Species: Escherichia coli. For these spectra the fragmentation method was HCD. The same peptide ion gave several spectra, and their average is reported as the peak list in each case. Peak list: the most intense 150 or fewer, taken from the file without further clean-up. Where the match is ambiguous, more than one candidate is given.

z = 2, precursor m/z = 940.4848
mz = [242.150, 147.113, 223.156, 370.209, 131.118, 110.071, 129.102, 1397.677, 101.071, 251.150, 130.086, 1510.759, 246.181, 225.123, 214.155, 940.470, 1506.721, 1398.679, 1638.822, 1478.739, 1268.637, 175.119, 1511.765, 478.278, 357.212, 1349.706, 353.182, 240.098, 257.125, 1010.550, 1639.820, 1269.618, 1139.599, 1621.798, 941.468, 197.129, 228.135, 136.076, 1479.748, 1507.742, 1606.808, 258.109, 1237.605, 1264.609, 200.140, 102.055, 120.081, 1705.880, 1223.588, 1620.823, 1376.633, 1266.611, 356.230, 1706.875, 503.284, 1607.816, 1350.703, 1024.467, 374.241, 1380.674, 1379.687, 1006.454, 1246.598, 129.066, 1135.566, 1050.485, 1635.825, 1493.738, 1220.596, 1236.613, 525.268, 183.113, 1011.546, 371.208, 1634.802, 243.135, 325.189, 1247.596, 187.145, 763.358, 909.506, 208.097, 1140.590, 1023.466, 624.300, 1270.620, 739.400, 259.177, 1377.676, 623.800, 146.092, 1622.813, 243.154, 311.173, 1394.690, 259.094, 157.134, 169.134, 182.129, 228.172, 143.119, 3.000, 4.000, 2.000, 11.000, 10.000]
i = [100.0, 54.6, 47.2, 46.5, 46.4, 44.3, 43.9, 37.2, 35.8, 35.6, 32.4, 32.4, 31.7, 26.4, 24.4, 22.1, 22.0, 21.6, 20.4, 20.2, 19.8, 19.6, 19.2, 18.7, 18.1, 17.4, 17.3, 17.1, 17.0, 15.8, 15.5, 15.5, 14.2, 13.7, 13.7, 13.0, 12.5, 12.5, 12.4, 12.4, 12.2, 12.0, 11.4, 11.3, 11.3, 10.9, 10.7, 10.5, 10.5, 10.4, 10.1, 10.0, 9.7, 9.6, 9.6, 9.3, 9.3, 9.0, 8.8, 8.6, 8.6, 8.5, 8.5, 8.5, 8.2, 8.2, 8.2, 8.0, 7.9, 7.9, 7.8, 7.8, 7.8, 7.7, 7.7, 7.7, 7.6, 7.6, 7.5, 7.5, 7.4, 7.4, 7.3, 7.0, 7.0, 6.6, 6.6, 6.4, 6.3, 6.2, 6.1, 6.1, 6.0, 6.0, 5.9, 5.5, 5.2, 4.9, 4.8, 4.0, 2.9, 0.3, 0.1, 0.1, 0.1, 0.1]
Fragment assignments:
147.113	y_1 +K
246.181	y_2 +V
374.241	y_3 +Q
525.268	y_4 +E(+21.98)
739.400	y_6 +TI
909.506	y_8 +GL
1010.550	y_9 +T
1139.599	y_10 +E
1268.637	y_11 +E
1397.677	y_12 +E
1510.759	y_13 +I
1638.822	y_14 +Q
242.150	b_2 +LQ
370.209	b_3 +Q
1506.721	b_13
1634.802	b_14 +Q
129.102	y_1-H2O
130.086	y_1-NH3
228.172	y_2-H2O
356.230	y_3-H2O
357.212	y_3-NH3
1379.687	y_12-H2O
1493.738	y_13-NH3
1620.823	y_14-H2O
1621.798	y_14-NH3
225.123	b_2-NH3
353.182	b_3-NH3
214.155	a_2
1478.739	a_13
1606.808	a_14
200.140	int(QV-CO)
228.135	int(QV)
243.135	int(IE)
257.125	int(QQ)
259.094	int(EE)
101.071	Q immonium
102.055	E immonium
243.154	b_2 isotope
371.208	b_3 isotope
1011.546	y_9 isotope
1140.590	y_10 isotope
1380.674	y_12-H2O isotope
1398.679	y_12 isotope
1479.748	a_13 isotope
1507.742	b_13 isotope
1511.765	y_13 isotope
1607.816	a_14 isotope
1622.813	y_14-NH3 isotope
1635.825	b_14 isotope
1639.820	y_14 isotope
Suggested sequence: LQQIEEETGLTIEQVK, carrying a sodium ion in place of a proton (+21.982 Da) at an undetermined site (0.99)